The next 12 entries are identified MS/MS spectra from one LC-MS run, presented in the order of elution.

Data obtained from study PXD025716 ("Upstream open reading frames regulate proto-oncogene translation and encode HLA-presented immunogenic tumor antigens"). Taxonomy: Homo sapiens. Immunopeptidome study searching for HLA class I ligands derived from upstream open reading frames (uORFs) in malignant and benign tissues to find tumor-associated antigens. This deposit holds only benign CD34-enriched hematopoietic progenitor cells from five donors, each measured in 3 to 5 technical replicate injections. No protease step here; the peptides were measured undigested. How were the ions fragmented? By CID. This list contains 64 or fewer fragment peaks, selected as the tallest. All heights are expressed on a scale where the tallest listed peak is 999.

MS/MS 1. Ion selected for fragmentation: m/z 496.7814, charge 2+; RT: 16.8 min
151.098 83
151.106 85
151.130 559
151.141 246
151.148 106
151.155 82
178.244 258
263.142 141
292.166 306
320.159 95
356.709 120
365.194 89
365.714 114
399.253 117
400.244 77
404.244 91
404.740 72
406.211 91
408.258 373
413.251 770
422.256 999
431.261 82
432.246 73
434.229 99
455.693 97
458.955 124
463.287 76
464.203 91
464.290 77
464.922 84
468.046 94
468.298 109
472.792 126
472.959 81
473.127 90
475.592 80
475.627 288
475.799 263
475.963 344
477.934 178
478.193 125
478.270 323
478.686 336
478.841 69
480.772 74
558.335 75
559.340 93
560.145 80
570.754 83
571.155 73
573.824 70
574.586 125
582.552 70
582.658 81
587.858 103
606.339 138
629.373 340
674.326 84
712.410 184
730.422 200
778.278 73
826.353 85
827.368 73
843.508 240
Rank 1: KRTTAATLM
Confidence in the match: 0.98
Formula: C41H77N13O13S | Bond coverage: 4 of 8 | Measured neutral mass: 991.548 Da
Peak annotations: y2 263.142, b7-H2O++ 356.709, b7++ 365.714, b8-H2O++ 413.251, b8++ 422.256, b5 558.335, b6 629.373, b7-H2O 712.410, b7 730.422, b8 843.508

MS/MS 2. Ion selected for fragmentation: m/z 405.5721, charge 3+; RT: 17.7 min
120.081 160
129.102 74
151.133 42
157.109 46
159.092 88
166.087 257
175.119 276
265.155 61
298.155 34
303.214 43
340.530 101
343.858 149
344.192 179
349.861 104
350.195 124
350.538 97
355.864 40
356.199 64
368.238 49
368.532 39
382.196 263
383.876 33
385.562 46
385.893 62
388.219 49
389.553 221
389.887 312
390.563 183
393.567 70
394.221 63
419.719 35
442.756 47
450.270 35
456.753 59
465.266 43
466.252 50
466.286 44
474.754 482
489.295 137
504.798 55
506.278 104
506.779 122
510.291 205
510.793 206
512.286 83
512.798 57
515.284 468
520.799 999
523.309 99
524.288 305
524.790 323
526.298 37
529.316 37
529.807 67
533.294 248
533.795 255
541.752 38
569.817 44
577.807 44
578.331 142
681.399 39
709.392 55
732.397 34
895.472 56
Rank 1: RRAVGWWKR
Confidence in the match: 0.99
Formula: C56H87N21O10 | Bond coverage: 6 of 8 | Measured neutral mass: 1213.694 Da
Peak annotations: b2++ 157.109, imm. W 159.092, y1 175.119, y2 303.214, b7++ 456.753, b4-NH3 466.286, y3 489.295, b8-NH3++ 512.286, b8++ 520.799, b5-NH3 523.309, y8++ 529.807, b6-NH3 709.392, y5 732.397, b7-NH3 895.472

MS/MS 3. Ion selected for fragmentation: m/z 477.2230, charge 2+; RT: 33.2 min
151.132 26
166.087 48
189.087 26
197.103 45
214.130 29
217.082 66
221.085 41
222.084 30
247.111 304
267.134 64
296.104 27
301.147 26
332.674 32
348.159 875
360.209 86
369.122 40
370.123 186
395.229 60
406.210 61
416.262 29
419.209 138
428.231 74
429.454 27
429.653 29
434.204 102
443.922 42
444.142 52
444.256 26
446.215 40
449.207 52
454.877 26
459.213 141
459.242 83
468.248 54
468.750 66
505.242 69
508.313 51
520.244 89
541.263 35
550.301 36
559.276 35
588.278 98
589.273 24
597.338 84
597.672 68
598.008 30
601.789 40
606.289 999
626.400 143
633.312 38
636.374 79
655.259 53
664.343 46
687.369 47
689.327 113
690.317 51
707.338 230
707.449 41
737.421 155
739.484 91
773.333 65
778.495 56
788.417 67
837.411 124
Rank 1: YAAQATTPM
Confidence in the match: 0.99
Formula: C41H64N10O14S | Bond coverage: 4 of 8 | Measured neutral mass: 952.431 Da
Peak annotations: y2 247.111, y3 348.159, a4 406.210, b4 434.204, y4 449.207, b5 505.242, y5 520.244, b6-H2O 588.278, b6 606.289, b7-H2O 689.327, b7-NH3 690.317, b7 707.338
Probably mixed in: SETGALKTF [z=2] - y1 166.087, b2 217.082, y2 267.134, y3 395.229, y4 508.313, b6 559.276, y6 636.374, b7 687.369, y7 737.421, b8 788.417

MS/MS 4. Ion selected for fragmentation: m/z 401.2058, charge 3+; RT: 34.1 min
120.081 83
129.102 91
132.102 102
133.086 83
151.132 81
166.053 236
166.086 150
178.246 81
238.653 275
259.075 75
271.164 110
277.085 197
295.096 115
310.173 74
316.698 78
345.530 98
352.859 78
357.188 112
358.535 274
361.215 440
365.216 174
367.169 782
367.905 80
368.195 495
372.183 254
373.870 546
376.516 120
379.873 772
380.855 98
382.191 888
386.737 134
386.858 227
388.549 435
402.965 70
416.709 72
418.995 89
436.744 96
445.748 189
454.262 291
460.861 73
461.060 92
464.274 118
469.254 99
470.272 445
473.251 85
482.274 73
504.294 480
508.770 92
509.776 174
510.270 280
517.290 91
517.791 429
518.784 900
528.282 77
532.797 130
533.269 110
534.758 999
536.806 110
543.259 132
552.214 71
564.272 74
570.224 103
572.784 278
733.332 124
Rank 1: SRFIKFQEM[+15.9949]
Confidence in the match: 0.99
Formula: C54H84N14O15S | Bond coverage: 4 of 8 | Measured neutral mass: 1200.596 Da
Peak annotations: imm. F 120.081, y1 166.053, y2-H2O 277.085, y2 295.096, b5++ 316.698, parent-CH4SO+++ 379.873, b7-NH3++ 445.748, b7++ 454.262, b4 504.294, b8-H2O++ 509.776, b8-NH3++ 510.270, b8++ 518.784, internal KFQE 533.269, y4-H2O 552.214, y4 570.224

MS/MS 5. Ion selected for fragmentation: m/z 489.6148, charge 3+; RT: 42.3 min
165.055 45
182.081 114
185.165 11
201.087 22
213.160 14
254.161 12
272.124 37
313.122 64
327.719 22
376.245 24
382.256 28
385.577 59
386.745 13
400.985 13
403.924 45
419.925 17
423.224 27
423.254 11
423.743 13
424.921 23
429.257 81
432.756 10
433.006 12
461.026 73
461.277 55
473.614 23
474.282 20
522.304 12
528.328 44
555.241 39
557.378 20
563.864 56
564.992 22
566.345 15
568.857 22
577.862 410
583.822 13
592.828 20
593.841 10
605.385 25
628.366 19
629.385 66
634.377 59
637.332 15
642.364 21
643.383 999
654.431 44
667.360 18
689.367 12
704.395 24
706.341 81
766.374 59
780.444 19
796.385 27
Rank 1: RPKTGFIRVVMY
Confidence in the match: 0.99
Formula: C68H111N19O15S | Bond coverage: 7 of 11 | Measured neutral mass: 1465.823 Da
Peak annotations: y1 182.081, b2 254.161, y2 313.122, b3 382.256, internal GFIR 474.282, b9++ 528.328, b10-H2O++ 568.857, b10++ 577.862, b11-H2O++ 634.377, b11++ 643.383, y5 667.360, y6 780.444

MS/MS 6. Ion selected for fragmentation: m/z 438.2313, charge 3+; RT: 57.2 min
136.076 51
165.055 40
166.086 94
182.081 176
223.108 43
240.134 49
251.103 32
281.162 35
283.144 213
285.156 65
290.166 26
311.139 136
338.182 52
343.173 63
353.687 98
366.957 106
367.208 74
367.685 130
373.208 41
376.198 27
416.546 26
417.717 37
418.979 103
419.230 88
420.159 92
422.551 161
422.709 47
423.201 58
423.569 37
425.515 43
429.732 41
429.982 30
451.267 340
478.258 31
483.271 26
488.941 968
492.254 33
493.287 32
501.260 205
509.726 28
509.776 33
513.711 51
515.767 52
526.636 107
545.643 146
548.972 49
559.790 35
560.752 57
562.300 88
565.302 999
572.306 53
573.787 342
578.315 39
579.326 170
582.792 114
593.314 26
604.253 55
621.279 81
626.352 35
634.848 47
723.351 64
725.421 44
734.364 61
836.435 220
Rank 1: WRYDLQIRY
Confidence in the match: 0.99
Formula: C62H89N17O15 | Bond coverage: 5 of 8 | Measured neutral mass: 1311.672 Da
Peak annotations: imm. Y 136.076, y1 182.081, y4++ 290.166, b4++ 311.139, y2 338.182, b5++ 367.685, b6-H2O++ 422.709, b6-NH3++ 423.201, y3 451.267, a3 478.258, y4-NH3 562.300, y4 579.326, b4-NH3 604.253, b4 621.279, b5 734.364

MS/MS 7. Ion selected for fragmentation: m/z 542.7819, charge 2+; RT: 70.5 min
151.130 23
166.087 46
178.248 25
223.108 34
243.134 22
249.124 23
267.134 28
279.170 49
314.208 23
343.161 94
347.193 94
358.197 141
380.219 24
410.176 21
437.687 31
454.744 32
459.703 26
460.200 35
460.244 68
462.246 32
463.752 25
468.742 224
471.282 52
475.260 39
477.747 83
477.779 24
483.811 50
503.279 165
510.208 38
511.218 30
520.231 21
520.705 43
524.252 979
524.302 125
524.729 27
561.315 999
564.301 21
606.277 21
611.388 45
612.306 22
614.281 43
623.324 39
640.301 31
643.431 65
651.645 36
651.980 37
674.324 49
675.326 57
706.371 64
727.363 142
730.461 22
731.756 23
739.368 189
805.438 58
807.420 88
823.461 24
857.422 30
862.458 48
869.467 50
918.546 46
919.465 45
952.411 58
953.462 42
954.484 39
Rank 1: SRFAVPFGGF
Confidence in the match: 0.99
Formula: C53H73N13O12 | Bond coverage: 5 of 9 | Measured neutral mass: 1083.549 Da
Peak annotations: y1 166.087, y2 223.108, b9++ 460.244, b4 462.246, y5 524.252, b5 561.315, y6 623.324, b7 805.438, b8 862.458

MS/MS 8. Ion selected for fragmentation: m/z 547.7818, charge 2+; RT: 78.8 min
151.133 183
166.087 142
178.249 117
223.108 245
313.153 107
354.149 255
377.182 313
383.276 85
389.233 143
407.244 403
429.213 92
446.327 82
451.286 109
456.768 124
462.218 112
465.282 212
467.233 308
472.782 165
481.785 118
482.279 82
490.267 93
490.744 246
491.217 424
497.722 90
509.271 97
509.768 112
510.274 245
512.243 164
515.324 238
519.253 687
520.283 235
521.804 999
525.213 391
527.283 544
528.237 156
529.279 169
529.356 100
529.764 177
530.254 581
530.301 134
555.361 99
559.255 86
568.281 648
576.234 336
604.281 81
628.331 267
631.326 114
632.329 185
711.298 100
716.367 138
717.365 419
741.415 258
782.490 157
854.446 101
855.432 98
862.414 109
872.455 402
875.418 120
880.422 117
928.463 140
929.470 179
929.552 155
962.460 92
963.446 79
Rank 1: TLPTNTLMGF
Confidence in the match: 0.99
Formula: C49H79N11O15S | Bond coverage: 6 of 9 | Measured neutral mass: 1093.549 Da
Peak annotations: y1 166.087, y2 223.108, internal PTN 313.153, y3 354.149, y4 467.233, b5-H2O 509.271, b5 527.283, y5 568.281, b6 628.331, b7 741.415, b8-H2O 854.446, b8-NH3 855.432, y8-H2O 862.414, b8 872.455, y8 880.422, b9 929.470

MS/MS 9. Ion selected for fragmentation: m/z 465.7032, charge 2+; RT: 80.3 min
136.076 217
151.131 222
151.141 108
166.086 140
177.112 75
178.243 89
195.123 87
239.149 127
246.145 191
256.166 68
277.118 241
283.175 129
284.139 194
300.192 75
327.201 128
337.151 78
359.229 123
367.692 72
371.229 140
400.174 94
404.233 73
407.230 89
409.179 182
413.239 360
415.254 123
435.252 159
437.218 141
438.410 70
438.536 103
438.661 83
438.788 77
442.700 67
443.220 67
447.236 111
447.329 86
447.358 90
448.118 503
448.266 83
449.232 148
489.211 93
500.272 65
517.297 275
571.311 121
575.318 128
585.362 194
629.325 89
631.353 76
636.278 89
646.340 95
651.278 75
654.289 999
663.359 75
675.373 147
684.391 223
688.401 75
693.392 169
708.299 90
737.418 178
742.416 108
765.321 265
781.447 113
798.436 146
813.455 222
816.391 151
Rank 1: [+42.0106]-AYPGYGGGF
Confidence in the match: 0.99
Formula: C45H55N9O13 | Bond coverage: 5 of 8 | Measured neutral mass: 929.392 Da
Peak annotations: imm. Y 136.076, y1 166.086, b2 277.118, y4 337.151, internal PGYGGG 489.211, b6 651.278, y7 654.289, b7 708.299, b8 765.321

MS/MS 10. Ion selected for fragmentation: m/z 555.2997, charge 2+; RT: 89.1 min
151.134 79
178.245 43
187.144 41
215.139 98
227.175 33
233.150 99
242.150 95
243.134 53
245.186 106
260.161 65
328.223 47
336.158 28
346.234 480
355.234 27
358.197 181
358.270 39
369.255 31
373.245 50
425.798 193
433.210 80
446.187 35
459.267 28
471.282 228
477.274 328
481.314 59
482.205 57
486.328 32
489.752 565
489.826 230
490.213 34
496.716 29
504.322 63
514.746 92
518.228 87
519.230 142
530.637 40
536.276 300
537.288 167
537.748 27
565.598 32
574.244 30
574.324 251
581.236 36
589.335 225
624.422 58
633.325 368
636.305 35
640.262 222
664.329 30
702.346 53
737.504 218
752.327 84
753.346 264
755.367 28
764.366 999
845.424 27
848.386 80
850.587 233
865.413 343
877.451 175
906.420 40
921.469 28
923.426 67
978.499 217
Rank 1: LLQDYMLTL
Confidence in the match: 0.99
Formula: C51H84N10O15S | Bond coverage: 6 of 8 | Measured neutral mass: 1108.585 Da
Peak annotations: y2-H2O 215.139, b2 227.175, y2 233.150, y3-H2O 328.223, y3 346.234, b3 355.234, y4-H2O 459.267, y4 477.274, b5 633.325, y6 755.367, b6 764.366, y7-H2O 865.413, b7 877.451, b8 978.499

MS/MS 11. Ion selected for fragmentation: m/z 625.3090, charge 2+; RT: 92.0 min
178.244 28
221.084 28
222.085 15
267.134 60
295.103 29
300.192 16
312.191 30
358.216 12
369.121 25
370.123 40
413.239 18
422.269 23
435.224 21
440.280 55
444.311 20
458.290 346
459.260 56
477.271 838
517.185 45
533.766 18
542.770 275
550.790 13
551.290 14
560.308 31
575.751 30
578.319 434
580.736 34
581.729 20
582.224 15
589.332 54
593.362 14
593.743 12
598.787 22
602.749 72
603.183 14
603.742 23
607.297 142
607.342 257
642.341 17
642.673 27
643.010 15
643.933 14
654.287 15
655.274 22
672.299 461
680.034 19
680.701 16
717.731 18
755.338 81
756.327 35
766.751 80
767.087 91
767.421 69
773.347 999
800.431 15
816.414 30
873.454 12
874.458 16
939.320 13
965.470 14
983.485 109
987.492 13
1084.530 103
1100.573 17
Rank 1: QWEDLTPLTF
Confidence in the match: 0.90
Formula: C59H84N12O18 | Bond coverage: 4 of 9 | Measured neutral mass: 1248.603 Da
Peak annotations: y2 267.134, internal LTP 312.191, internal TPLT 413.239, y4-H2O 459.260, y4 477.271, y5-H2O 560.308, y5 578.319, b5-H2O 654.287, b5-NH3 655.274, b5 672.299, b6-H2O 755.338, b6-NH3 756.327, b6 773.347, b8-H2O 965.470, b8 983.485, b9 1084.530

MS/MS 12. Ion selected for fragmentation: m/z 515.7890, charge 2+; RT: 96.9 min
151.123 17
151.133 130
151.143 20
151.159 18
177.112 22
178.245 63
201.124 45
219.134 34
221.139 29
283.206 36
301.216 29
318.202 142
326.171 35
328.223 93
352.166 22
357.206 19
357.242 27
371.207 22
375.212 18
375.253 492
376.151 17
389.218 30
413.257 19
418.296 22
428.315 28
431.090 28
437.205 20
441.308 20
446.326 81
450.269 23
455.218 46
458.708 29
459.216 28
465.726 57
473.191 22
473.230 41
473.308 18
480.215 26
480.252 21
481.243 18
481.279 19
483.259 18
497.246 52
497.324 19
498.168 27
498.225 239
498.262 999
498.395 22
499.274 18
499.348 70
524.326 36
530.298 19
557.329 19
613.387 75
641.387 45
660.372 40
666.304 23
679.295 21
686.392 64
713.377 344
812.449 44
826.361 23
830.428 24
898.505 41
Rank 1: ALWWGVVTV
Confidence in the match: 0.90
Formula: C52H75N11O11 | Bond coverage: 3 of 8 | Measured neutral mass: 1029.563 Da
Peak annotations: y2-H2O 201.124, y2 219.134, y3 318.202, b3 371.207, y6 660.372, b6 713.377, b7 812.449